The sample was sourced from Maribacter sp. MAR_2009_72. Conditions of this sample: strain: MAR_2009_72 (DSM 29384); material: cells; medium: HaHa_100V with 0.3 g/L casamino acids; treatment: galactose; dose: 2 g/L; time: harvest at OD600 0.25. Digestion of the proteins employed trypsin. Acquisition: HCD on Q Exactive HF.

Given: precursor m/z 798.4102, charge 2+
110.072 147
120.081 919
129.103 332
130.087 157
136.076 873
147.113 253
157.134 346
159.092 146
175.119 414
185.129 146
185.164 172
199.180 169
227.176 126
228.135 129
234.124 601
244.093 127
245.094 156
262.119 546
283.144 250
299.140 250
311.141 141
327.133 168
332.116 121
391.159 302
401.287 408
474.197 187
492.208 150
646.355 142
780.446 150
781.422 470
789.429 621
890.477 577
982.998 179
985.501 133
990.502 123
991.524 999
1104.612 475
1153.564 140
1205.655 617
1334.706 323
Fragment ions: 175.119 (y1 +R), 401.287 (y3 +IL), 789.429 (y7), 890.477 (y8 +T), 991.524 (y9 +T), 1104.612 (y10 +L), 1205.655 (y11 +T), 1334.706 (y12 +E), 262.119 (b2 +NF), 391.159 (b3 +E), 492.208 (b4 +T), 245.094 (b2-NH3), 474.197 (b4-H2O), 234.124 (a2), 199.180 (internal-IL-CO), 227.176 (internal-IL), 120.081 (F immonium)
Peptide: NFETLTTGMAEILR
Assignment confidence: 0.99
Formula: C69H114N18O23S; Precursor error: +2.1 ppm; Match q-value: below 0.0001; Order not fixed by the main ion series: N1-F2, G8-E11